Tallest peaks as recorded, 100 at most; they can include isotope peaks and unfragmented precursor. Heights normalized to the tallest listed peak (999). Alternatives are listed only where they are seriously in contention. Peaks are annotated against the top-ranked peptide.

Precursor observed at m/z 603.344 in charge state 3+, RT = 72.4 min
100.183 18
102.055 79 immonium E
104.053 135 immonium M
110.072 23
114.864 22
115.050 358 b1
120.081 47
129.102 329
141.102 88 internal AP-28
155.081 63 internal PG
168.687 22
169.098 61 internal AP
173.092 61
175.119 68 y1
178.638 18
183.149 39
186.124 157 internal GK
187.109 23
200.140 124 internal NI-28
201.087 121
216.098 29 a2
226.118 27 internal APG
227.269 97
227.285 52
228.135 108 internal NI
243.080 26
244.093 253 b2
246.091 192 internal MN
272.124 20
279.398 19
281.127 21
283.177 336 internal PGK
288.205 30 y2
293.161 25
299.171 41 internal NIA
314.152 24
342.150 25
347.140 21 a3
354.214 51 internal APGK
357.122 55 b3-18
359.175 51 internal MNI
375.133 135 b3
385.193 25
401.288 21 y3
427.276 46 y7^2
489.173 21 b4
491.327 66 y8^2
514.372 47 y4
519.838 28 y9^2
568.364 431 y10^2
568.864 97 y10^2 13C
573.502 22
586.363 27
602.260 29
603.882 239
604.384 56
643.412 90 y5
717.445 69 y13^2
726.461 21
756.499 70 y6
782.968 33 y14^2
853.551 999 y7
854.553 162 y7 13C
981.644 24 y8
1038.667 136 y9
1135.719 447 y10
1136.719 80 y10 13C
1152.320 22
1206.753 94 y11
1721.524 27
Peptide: [Carbamyl]-AEMNIAPGKPLELLLR
Match probability: 0.85
Molecular formula: C80H138N22O23S
Intensity explained: 78%
Cleavages seen: 15 of 15
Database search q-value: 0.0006
Neutral mass: 1807.010 Da
Order not shown by the fragments: none

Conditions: The enzyme used for digestion was trypsin. Fragmented using HCD.